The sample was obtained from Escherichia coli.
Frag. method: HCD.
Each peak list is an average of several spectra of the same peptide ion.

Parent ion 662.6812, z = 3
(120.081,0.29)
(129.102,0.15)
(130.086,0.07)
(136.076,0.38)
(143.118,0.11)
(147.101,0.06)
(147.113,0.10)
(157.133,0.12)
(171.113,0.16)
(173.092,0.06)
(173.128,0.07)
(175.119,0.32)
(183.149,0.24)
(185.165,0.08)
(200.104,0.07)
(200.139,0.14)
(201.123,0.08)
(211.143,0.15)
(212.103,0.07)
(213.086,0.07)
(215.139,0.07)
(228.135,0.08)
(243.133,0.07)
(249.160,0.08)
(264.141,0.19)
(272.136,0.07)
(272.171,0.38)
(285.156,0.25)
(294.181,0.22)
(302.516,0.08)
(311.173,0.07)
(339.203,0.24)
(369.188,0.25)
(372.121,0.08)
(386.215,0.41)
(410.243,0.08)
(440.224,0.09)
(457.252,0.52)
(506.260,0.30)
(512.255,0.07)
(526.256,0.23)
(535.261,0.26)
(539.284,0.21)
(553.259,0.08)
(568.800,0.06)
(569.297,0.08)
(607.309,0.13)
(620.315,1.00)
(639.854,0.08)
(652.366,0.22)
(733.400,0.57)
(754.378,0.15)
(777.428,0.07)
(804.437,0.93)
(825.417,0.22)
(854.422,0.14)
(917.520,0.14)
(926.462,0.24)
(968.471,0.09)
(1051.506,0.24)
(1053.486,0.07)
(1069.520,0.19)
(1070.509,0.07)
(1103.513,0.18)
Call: PLQAELSDNTLALYAPNR 99%
Modified residues: none
Chemical formula: C87H140N24O29
Theoretical neutral mass: 1985.0218 Da
Matched intensity: 58%
Protein match: Chromosomal replication initiator protein DnaA (dnaA, P03004)
Residues the ladder does not order: P1-L2, S7-D8, P16-N17
Assigned peaks:
  136.076 immonium Y
  173.128 internal LS-CO
  175.119 y1+
  183.149 a2+
  200.104 internal QA
  201.123 internal LS
  211.143 b2+
  212.103 internal PN
  215.139 internal TL
  243.133 internal EL
  272.136 y2-NH3+
  339.203 b3+
  369.188 y3-NH3+
  386.215 y3+
  410.243 b4+
  440.224 y4-NH3+
  457.252 y4+
  539.284 b5+
  620.315 y5+
  652.366 b6+
  733.400 y6+
  804.437 y7+
  854.422 b8+
  917.520 y8+
  968.471 b9+
  1051.506 b10-H2O+
  1069.520 b10+
  1070.509 b10+ iso1